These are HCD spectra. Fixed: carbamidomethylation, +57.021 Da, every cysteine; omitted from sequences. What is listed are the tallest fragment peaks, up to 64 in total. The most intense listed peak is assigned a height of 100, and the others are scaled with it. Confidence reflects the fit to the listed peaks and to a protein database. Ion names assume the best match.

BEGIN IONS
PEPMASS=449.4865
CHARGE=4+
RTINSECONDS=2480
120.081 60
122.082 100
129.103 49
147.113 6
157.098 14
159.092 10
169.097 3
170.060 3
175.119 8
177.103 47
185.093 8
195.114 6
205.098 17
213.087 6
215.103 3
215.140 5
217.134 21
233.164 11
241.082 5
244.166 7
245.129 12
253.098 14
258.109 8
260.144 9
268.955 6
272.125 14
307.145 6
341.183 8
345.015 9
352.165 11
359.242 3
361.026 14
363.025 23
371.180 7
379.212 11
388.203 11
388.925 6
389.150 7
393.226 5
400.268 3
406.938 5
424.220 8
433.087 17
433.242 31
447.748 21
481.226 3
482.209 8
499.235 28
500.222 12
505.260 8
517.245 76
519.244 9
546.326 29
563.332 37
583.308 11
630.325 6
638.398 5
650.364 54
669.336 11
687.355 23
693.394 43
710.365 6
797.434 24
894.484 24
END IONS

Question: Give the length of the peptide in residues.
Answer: 15 residues.

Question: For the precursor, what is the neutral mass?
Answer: Multiplying (m/z − 1.00728) by 4 gives a neutral mass of 1793.917 Da.

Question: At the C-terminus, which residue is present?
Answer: Lysine, i.e. K.

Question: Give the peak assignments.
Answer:
147.11,y1 +K
244.17,y2 +P
400.27,y3 +R
563.33,y4 +Y
650.36,y5 +S
797.43,y6 +F
894.48,y7 +P
447.75,y7++
505.26,y8++ +D
583.31,y10++ +GV
260.14,b2 +KM
388.20,b3 +Q
517.25,b4 +E
630.33,b5 +L
687.36,b6 +G
129.10,y1-H2O
371.18,b3-NH3
499.24,b4-H2O
500.22,b4-NH3
669.34,b6-H2O
157.10,int(GV)
185.09,int(DP-CO)
213.09,int(DP)
215.10,int(VD)
217.13,int(PF-CO)
245.13,int(PF)
258.11,int(QE)
272.13,int(GVD)
389.15,int(MQE)
120.08,imm F

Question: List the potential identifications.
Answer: KMQELGVDPFSYRPK - confident, 99%